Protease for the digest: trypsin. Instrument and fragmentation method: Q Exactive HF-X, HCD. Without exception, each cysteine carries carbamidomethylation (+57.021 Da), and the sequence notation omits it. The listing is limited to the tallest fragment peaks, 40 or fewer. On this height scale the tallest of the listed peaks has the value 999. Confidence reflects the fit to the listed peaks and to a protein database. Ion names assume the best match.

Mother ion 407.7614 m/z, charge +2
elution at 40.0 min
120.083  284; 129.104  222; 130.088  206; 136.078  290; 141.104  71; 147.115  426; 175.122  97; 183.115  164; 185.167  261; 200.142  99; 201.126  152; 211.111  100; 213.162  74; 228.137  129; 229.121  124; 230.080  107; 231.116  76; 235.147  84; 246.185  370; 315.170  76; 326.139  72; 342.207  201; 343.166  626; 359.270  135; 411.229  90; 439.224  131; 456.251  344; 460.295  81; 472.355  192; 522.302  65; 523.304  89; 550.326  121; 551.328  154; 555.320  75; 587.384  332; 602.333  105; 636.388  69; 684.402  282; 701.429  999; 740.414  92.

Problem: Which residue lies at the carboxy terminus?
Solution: K = lysine.

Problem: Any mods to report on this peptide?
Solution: No modifications to list.

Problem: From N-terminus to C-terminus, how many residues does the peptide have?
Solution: Peptide length = 7 residues.

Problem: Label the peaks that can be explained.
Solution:
147.115 y1+
246.185 y2+
359.270 y3+
472.355 y4+
587.384 y5+
701.429 y6+
228.137 b2+
343.166 b3+
456.251 b4+
129.104 y1-H2O+
130.088 y1-NH3+
684.402 y6-NH3+
211.111 b2-NH3+
326.139 b3-NH3+
439.224 b4-NH3+
551.328 b5-H2O+
200.142 a2+
315.170 a3+
185.167 internal LV-CO
201.126 internal DL-CO
213.162 internal LV
229.121 internal DL
230.080 internal ND
342.207 internal DLL

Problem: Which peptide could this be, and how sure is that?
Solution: INDLLVK - 99%

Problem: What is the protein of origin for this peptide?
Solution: Fructose-specific PTS transporter subunit EIIC (MX635_06115, A0AAW8R9E6, Carnobacterium divergens), residues 3 to 9; number of other genes with the same peptide: 1.

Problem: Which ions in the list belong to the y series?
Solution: y1, y2, y3, y4, y5 and y6.

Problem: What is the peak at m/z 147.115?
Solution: The ion observed at m/z 147.115 is y1+. It represents the last residue (K), charge 1+.